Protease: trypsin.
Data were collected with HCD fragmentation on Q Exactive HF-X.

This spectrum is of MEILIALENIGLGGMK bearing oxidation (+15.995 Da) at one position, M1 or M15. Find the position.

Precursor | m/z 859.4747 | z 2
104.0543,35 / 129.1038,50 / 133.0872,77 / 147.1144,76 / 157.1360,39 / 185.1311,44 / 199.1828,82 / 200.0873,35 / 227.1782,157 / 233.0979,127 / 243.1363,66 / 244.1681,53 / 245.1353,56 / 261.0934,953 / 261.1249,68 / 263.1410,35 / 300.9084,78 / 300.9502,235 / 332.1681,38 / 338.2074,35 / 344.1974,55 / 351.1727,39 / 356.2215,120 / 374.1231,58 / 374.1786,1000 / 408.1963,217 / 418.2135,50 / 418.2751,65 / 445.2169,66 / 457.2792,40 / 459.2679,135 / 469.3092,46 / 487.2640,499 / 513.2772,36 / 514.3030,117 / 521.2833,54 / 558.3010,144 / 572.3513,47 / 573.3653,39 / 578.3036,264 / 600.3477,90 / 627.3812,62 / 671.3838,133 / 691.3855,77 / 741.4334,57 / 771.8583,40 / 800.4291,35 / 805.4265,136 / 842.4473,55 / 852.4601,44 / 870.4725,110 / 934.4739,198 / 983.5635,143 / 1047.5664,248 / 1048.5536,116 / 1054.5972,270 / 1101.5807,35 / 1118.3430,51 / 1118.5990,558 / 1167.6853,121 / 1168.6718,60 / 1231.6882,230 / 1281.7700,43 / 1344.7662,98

The modification must be on M15, not on M1, to fit b2 at 261.0934, b3 at 374.1786 and y11 at 1118.5990. Result: site M15, MEILIALENIGLGGM[+15.9949]K.

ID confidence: 0.99
Interpreted peaks:
| m/z | ion |
|---|---|
| 104.05 | imm M |
| 129.10 | y1-H2O |
| 147.11 | y1 |
| 157.14 | int(IA-CO) |
| 185.13 | int(IA) |
| 199.18 | int(IL-CO) |
| 227.18 | int(IL) |
| 233.10 | a2 |
| 243.14 | int(EI) |
| 261.09 | b2 |
| 344.20 | y4-CH4SO |
| 351.17 | y3 |
| 356.22 | int(EIL) |
| 374.18 | b3 |
| 408.20 | y4 |
| 457.28 | y5-CH4SO |
| 459.27 | a4 |
| 469.31 | int(EILI) |
| 487.26 | b4 |
| 514.30 | y6-CH4SO |
| 521.28 | y5 |
| 572.35 | a5 |
| 578.30 | y6 |
| 600.35 | b5 |
| 671.38 | b6 |
| 691.39 | y7 |
| 741.43 | y8-CH4SO |
| 805.43 | y8 |
| 870.47 | y9-CH4SO |
| 934.47 | y9 |
| 983.56 | y10-CH4SO |
| 1047.57 | y10 |
| 1054.60 | y11-CH4SO |
| 1101.58 | y11-NH3 |
| 1118.60 | y11 |
| 1167.69 | y12-CH4SO |
| 1231.69 | y12 |
| 1344.77 | y13 |